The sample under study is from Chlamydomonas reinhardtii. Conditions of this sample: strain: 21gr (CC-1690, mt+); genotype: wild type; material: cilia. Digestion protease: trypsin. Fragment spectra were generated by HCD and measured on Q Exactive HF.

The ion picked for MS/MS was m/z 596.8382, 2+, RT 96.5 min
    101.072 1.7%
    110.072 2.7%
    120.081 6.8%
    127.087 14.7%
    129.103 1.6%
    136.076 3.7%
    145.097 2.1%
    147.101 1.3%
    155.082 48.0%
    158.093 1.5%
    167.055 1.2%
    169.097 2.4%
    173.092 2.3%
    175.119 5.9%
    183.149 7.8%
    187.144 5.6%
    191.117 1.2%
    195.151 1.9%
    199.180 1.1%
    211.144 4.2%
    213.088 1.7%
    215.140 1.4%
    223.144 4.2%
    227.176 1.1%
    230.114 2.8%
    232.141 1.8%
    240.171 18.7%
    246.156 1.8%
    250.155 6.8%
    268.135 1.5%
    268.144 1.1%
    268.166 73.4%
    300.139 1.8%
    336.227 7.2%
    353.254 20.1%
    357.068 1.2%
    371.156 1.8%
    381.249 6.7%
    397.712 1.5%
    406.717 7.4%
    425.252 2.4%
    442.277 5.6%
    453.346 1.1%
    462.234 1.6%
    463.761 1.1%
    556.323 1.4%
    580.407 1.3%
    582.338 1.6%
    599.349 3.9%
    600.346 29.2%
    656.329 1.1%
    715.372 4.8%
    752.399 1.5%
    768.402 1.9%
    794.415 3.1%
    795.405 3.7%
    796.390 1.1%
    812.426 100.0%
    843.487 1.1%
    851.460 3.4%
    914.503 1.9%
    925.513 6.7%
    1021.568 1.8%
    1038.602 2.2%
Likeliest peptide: GPLLPDGTPLGR - 99%
Modifications: none; Mass error: +0.6 ppm; Share of listed intensity explained: 83%; Bonds covered: 8 of 11; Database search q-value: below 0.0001; Precursor neutral mass: 1191.662 Da
Ion assignments: 127.087 = a2, 155.082 = b2, 158.093 = y1-17, 175.119 = y1, 183.149 = PL-28 internal, 199.180 = LL-28 internal, 211.144 = PL internal, 213.088 = PD internal, 227.176 = LL internal, 232.141 = y2, 240.171 = a3, 250.155 = b3-18, 268.166 = b3, 353.254 = a4, 371.156 = PDGT internal, 381.249 = b4, 397.712 = y8-18(2+), 406.717 = y8(2+), 425.252 = y4-17, 442.277 = y4, 582.338 = y6-18, 600.346 = y6, 715.372 = y7, 794.415 = y8-18, 795.405 = y8-17, 812.426 = y8, 925.513 = y9, 1021.568 = y10-17, 1038.602 = y10